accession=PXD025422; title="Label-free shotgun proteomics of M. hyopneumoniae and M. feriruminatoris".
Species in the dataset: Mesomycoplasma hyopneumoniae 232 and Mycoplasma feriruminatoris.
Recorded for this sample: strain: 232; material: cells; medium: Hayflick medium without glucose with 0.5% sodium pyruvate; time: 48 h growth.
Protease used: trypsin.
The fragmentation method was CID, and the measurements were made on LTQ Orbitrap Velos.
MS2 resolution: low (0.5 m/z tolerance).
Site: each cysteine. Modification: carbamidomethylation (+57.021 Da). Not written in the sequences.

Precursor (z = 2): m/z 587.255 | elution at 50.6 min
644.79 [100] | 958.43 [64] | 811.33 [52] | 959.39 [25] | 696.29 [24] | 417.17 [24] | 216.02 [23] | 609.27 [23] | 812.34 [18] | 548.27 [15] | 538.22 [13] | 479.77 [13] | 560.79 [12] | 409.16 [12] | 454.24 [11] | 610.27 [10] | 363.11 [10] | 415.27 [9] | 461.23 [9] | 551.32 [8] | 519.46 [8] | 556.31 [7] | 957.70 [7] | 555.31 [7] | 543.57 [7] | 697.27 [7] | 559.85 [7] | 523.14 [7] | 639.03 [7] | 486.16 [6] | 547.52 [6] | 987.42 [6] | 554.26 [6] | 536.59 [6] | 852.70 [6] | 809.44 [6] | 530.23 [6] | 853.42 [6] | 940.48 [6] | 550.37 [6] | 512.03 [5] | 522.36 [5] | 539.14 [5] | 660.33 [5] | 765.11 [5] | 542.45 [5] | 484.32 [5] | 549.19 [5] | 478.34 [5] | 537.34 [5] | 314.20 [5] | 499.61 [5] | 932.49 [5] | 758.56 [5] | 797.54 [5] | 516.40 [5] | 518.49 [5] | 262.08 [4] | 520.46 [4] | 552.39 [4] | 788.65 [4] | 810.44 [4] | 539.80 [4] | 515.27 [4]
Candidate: TNFN[+0.9840]SAEFDK (0.98)
Modified residues: deamidation on N4
Formula: C51H72N12O20
Theoretical neutral mass: 1172.4986 Da
Intensity explained: 47%
Cleavages seen: 7 of 9
Protein match: Lppt protein (mhp384, Q600S0)
Organism: Mesomycoplasma hyopneumoniae
Neutral mass: 1172.495 Da
Residues whose order the peaks leave open: T1-N2, D9-K10
Assigned peaks:
| m/z | ion |
|---|---|
| 216.02 | b2 |
| 262.08 | y2 |
| 363.11 | b3 |
| 409.16 | y3 |
| 461.23 | b4-NH3 |
| 479.77 | y8++ |
| 538.22 | y4 |
| 539.14 | y4 iso1 |
| 548.27 | b5-NH3 |
| 549.19 | b5-NH3 iso1 |
| 609.27 | y5 |
| 610.27 | y5 iso1 |
| 696.29 | y6 |
| 697.27 | y6 iso1 |
| 811.33 | y7 |
| 812.34 | y7 iso1 |
| 940.48 | y8-H2O |
| 958.43 | y8 |
| 959.39 | y8 iso1 |